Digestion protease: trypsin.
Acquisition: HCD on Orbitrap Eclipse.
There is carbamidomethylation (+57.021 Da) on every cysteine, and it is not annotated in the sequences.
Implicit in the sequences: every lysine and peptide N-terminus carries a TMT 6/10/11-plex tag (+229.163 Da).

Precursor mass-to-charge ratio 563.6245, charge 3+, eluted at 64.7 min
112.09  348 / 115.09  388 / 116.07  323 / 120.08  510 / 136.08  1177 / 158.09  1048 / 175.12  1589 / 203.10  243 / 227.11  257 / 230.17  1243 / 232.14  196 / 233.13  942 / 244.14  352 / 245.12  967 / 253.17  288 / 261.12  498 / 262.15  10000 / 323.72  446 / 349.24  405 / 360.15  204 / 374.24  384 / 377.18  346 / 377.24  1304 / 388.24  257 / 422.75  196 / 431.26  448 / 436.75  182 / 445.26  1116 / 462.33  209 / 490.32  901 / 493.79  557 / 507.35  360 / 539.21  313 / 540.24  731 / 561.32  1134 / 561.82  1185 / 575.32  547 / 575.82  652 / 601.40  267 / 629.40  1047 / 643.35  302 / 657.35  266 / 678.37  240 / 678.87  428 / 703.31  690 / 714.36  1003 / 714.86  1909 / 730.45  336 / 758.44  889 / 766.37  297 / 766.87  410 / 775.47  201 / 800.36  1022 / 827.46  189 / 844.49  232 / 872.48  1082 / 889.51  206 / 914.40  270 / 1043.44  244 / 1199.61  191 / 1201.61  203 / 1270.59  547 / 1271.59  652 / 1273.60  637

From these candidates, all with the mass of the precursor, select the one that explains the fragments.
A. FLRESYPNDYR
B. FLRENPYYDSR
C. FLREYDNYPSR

Option B, FLRENPYYDSR. b and y ions that find a matching peak: 9 for A, 18 for B and 10 for C.

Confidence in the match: 99%
Labelled peaks: y2 at 262.15; y1 at 175.12; b1 at 377.24; intact tag at 230.17; imm. Y at 136.08; b5 2+ at 445.26; b5-NH3 at 872.48; y1-NH3 at 158.09; b3-NH3 at 629.40; y6 at 800.36; b9 2+ at 714.36; y2-NH3 at 245.12; int. PY-CO at 233.13; b2 at 490.32; b4-NH3 at 758.44; y4 at 540.24; y5 at 703.31; b7 2+ 13C at 575.82; b6 2+ at 493.79; b7 2+ at 575.32; imm. F at 120.08; int. PY at 261.12; b3 2+ at 323.72; a1 at 349.24; y2-H2O at 244.14; imm. R-NH3 at 112.09; y3 at 377.18; int. PYYD at 539.21; y7 at 914.40; b4 2+ at 388.24; y8 at 1043.44; a2 at 462.33; b5 at 889.51; y3-NH3 at 360.15; b4 at 775.47; b5-NH3 2+ at 436.75